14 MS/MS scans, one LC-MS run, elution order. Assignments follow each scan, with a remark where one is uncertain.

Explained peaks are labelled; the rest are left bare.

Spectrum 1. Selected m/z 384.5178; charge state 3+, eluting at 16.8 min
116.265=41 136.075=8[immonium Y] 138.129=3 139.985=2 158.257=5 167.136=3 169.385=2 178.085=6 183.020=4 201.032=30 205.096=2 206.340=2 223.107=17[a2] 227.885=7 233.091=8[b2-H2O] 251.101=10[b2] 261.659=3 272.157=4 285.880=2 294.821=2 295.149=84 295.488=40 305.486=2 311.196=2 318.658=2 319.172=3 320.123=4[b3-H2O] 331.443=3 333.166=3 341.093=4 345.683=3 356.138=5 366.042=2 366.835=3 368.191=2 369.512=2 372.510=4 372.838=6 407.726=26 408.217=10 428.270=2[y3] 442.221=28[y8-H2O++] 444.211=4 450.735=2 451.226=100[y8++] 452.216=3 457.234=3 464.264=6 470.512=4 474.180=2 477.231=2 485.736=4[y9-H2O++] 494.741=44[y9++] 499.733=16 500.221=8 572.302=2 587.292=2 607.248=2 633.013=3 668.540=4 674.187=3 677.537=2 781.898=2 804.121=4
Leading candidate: YSSPSSN[Deamidated]RPR
Estimated probability: 30%

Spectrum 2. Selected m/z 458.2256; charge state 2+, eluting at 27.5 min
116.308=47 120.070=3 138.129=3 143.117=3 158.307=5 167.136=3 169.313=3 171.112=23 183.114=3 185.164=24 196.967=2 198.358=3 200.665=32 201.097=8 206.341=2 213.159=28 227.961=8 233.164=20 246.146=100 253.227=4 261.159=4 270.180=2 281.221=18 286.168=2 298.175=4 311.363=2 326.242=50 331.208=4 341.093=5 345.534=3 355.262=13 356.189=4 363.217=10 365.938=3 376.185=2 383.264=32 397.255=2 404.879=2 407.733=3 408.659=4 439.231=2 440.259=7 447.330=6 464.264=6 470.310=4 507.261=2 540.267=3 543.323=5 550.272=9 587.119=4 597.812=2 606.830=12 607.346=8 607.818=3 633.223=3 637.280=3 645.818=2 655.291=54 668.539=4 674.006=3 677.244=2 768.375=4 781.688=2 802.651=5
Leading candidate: no reliable match

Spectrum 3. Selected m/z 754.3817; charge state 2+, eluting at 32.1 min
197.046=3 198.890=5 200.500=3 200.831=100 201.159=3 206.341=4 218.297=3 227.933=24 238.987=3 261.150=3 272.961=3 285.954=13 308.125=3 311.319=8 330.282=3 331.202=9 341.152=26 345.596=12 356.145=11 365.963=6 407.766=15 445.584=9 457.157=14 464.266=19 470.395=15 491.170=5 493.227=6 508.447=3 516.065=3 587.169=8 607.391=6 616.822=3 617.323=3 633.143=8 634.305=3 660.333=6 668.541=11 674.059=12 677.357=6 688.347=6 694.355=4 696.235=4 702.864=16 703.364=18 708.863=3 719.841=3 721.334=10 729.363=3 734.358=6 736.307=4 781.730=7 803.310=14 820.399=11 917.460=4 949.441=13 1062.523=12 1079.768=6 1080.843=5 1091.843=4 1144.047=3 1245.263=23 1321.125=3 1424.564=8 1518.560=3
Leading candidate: unassigned

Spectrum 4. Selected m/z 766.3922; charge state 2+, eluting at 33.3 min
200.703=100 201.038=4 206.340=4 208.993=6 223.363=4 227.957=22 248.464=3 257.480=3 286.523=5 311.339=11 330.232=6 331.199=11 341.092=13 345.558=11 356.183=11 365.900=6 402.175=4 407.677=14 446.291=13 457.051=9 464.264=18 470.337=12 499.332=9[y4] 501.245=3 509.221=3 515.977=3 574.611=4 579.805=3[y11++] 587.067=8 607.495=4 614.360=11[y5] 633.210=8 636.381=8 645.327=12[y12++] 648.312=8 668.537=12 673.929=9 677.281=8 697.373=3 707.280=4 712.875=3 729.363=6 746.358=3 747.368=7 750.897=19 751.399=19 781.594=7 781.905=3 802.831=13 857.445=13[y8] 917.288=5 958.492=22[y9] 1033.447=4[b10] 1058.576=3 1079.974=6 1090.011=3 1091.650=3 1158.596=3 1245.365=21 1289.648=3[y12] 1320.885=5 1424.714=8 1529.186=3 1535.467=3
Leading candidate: IEMTVTGAN[Deamidated]DRPVK
Estimated probability: 75%

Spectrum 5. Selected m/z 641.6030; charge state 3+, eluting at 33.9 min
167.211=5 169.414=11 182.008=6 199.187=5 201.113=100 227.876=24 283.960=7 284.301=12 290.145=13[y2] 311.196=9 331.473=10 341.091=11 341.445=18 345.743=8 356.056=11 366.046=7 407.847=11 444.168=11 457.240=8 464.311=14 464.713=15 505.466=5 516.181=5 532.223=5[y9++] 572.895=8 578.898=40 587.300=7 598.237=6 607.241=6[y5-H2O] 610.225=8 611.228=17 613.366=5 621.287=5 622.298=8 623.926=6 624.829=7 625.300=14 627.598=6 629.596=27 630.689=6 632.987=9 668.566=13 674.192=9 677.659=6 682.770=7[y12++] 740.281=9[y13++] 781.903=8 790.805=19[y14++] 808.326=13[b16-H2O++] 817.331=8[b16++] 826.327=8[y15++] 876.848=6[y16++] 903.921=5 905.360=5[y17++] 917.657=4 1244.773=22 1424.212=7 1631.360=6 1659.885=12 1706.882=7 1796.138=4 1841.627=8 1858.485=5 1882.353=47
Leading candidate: LGTATDGEN[Deamidated]DHSVYGDDR
Estimated probability: 85%
Modified residues: deamidation on N9
Theoretical neutral mass: 1921.7926 Da
Protein's organism: Bombyx mori

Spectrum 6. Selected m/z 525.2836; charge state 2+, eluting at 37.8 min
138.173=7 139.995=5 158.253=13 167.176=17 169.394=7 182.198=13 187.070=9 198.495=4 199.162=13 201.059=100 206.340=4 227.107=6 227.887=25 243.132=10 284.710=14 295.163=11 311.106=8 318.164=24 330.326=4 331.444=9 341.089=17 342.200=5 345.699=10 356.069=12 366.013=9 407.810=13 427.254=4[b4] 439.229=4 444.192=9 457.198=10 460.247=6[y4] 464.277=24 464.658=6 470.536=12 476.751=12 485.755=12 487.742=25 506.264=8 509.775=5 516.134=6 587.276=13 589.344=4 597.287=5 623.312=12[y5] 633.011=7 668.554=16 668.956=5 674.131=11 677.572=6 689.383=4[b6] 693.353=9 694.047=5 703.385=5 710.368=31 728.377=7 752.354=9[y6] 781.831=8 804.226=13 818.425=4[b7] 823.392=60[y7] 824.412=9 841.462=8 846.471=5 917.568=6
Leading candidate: LIAEYVQ[Deamidated]GR
Estimated probability: 85%
Modified residues: deamidation on Q7
Theoretical neutral mass: 1048.5553 Da
Protein's organism: Bombyx mori

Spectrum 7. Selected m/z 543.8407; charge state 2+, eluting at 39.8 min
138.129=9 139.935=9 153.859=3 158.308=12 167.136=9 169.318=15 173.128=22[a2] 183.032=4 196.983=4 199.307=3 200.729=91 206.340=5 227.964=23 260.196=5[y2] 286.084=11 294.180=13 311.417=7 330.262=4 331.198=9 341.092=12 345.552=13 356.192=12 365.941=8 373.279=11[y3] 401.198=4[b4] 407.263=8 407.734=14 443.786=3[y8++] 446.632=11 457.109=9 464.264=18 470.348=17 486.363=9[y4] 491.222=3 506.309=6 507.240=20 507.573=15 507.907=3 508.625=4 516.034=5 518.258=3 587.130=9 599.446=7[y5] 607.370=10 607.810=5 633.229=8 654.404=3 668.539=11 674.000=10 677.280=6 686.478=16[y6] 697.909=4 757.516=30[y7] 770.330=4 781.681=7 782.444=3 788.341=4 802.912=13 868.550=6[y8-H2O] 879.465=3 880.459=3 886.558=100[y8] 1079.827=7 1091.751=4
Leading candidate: SIEASILILK
Estimated probability: 99%
Modified residues: none
Theoretical neutral mass: 1085.6696 Da

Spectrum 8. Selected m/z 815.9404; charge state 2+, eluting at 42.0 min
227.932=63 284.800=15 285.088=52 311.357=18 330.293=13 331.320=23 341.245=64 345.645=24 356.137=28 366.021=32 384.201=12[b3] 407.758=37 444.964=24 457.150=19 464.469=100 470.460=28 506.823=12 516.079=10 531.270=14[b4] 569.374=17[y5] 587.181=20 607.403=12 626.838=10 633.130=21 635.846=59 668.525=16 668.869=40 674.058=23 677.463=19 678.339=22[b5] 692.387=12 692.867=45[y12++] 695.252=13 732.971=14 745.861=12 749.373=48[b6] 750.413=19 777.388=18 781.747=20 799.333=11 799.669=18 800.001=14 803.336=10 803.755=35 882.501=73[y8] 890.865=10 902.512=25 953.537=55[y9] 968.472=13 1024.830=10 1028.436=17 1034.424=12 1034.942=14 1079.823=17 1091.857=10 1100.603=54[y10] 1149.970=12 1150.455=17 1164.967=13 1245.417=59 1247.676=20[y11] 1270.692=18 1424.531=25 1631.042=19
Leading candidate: FVHFFAPTDLAPLR
Estimated probability: 90%
Modified residues: none
Theoretical neutral mass: 1629.8667 Da

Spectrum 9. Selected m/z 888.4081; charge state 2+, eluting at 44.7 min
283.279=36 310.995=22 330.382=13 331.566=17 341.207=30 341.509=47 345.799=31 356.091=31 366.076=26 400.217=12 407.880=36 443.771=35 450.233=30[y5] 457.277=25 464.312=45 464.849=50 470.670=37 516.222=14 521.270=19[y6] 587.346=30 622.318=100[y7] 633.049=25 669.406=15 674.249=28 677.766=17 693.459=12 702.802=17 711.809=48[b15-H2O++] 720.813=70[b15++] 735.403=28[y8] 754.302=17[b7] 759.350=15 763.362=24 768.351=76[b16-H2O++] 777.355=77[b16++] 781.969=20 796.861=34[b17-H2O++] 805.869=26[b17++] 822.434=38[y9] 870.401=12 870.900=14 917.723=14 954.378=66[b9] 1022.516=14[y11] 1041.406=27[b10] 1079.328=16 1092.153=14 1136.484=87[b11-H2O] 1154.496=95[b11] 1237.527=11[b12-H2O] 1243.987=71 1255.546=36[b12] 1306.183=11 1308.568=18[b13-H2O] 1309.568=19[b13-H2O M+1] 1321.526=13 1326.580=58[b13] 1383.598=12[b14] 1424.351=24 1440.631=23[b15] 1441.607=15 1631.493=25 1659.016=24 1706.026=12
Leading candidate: DLDHSDAEASITAGGIGF
Estimated probability: 99%
Modified residues: none
Theoretical neutral mass: 1774.8010 Da
Protein's organism: Bombyx mori

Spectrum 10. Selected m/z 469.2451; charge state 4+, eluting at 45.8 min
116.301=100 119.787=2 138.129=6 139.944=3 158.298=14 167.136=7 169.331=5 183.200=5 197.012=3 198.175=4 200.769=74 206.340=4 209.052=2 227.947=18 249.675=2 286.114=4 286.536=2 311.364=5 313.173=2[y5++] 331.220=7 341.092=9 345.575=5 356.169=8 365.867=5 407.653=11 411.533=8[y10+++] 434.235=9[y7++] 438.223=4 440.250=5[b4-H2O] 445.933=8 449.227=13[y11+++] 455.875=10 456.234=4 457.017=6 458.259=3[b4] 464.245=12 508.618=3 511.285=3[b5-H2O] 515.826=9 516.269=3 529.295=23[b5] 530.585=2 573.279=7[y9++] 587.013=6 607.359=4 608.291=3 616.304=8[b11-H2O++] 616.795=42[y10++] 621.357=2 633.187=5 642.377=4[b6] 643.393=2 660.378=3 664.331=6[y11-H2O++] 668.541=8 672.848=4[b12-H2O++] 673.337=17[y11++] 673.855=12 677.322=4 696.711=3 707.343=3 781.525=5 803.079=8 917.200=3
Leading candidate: KVETALSN[Deamidated]YLELAEHR
Estimated probability: 70%

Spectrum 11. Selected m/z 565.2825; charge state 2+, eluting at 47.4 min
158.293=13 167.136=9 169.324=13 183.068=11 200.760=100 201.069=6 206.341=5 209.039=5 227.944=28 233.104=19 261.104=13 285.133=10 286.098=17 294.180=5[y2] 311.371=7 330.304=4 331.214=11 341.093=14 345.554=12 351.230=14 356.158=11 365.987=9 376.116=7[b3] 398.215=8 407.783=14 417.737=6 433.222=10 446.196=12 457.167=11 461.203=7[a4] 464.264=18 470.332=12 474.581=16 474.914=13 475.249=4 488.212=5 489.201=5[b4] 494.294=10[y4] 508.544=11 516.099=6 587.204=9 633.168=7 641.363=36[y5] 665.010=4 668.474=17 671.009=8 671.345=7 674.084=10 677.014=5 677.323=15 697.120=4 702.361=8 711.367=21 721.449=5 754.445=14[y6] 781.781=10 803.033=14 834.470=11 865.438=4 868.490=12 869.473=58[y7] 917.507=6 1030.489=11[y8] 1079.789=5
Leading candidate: VC[+58.0055]N[+0.9840]IFTVFK
Estimated probability: 90%

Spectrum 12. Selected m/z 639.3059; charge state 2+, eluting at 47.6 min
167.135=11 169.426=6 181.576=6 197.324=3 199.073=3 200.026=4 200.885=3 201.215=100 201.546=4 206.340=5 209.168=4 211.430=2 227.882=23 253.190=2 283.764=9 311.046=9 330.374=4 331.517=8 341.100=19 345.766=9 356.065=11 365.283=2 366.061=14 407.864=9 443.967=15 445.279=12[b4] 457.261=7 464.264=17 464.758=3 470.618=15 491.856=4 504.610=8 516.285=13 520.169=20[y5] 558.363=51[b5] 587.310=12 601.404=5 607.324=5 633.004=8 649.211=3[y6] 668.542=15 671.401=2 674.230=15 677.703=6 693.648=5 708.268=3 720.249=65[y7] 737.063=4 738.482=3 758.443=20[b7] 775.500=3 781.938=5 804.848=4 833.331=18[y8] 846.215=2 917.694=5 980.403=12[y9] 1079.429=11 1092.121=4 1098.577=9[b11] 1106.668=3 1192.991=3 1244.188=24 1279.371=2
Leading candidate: IALFIAEGGPEC[+58.0055]
Estimated probability: 75%

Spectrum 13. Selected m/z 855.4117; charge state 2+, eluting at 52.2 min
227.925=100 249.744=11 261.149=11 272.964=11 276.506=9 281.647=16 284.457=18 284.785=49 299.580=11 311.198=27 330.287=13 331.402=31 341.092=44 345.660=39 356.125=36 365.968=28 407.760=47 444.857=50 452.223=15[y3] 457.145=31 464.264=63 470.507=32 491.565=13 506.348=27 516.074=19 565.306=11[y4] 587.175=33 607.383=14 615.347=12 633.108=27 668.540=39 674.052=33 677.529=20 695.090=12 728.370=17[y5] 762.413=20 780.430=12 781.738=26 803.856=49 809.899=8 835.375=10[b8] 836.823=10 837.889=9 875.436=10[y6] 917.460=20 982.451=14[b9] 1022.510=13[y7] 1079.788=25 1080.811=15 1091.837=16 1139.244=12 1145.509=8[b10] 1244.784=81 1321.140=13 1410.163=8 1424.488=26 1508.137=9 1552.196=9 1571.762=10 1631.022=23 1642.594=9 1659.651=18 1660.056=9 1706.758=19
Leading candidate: N[Deamidated]AATSEIFFYIYNR
Estimated probability: 45%

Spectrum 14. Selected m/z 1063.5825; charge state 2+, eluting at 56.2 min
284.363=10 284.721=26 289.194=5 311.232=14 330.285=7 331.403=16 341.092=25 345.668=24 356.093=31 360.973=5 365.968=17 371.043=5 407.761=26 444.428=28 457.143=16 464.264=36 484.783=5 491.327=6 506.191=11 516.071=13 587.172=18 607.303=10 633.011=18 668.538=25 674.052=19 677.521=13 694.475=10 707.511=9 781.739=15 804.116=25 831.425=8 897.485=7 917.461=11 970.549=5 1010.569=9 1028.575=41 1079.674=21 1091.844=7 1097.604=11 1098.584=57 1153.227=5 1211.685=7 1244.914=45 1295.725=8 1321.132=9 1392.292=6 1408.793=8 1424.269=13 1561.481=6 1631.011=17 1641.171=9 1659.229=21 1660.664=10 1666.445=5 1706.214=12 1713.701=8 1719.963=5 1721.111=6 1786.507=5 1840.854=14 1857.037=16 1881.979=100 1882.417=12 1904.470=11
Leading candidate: none found

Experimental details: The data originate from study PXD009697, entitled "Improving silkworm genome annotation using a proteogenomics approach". Taxonomy: Bombyx mori. Proteins extracted, separated by SDS-PAGE, in-gel digested; peptides analysed by shotgun nanoflow LC-MS/MS on an Ettan MDLC system coupled to an LTQ-Orbitrap. Cleaved with trypsin. Tandem mass spectra were obtained on LTQ Orbitrap.